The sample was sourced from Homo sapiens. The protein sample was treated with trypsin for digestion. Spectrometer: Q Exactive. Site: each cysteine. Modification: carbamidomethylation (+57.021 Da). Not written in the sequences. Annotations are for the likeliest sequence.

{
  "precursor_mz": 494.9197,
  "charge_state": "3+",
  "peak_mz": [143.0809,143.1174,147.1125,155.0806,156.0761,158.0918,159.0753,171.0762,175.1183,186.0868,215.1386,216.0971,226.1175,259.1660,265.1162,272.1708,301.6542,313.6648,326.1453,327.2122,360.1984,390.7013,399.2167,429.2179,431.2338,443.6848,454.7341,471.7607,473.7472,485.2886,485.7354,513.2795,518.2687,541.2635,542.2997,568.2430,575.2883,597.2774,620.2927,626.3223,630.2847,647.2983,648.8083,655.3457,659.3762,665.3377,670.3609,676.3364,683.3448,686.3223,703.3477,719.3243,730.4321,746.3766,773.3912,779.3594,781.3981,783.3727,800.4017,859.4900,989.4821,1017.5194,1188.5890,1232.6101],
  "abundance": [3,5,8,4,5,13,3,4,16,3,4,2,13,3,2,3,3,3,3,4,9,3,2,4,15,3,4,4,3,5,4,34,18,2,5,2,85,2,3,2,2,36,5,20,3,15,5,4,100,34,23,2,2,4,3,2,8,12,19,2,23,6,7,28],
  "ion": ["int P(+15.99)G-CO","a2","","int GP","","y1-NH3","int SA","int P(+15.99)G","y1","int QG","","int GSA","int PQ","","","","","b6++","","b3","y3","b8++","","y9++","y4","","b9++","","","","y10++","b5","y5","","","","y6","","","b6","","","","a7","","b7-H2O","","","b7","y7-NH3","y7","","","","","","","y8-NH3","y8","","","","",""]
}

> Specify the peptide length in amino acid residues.
A total of 15 residues.

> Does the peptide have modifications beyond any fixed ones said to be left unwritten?
Yes. What should be reported: oxidation on P6.

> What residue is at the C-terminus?
It is arginine (R).

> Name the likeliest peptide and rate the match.
  GLRGEP(+15.99)GPQGSAGQR (90%)

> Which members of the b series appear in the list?
b3, b5, b6, b7, b8 and b9.

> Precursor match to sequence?
Taking 494.9184 as the calculated m/z, the error equals +2.5 ppm.